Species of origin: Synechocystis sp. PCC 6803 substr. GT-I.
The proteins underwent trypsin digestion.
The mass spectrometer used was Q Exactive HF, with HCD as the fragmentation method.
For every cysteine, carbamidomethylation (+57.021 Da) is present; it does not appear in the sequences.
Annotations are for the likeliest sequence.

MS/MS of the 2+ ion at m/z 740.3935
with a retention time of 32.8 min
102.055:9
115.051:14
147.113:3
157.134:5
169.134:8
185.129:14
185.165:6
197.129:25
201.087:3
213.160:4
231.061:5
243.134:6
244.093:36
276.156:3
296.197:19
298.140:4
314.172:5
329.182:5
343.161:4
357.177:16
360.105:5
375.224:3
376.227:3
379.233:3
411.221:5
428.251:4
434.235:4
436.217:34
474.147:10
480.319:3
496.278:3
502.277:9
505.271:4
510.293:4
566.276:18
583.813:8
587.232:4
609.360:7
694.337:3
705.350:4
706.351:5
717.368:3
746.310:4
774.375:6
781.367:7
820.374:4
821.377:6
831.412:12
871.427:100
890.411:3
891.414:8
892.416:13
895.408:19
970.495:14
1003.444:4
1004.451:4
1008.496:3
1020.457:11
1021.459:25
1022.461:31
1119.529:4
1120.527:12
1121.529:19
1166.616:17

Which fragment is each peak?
{"y4": 434.24, "y7 +PQD": 774.38, "y8 +P": 871.43, "y8++": 436.22, "y9 +V": 970.50, "y11 +PV": 1166.62, "y11++": 583.81, "b2 +IA": 185.13, "b3 +E": 314.17, "b4 +P": 411.22, "b5 +V": 510.29, "b6 +V": 609.36, "a2": 157.13, "int PVV": 296.20, "int AEP": 298.14, "Imm-E": 102.06}

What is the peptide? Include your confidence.
IAEPVVPPQDTASR - near certain
Likely also present: DDENINSQPFM[+15.9949]R (2+), giving b2 231.06, b3 360.11, b4 474.15, y4 566.28, b5 587.23, y5 694.34, y6 781.37, y7 895.41, y8 1008.50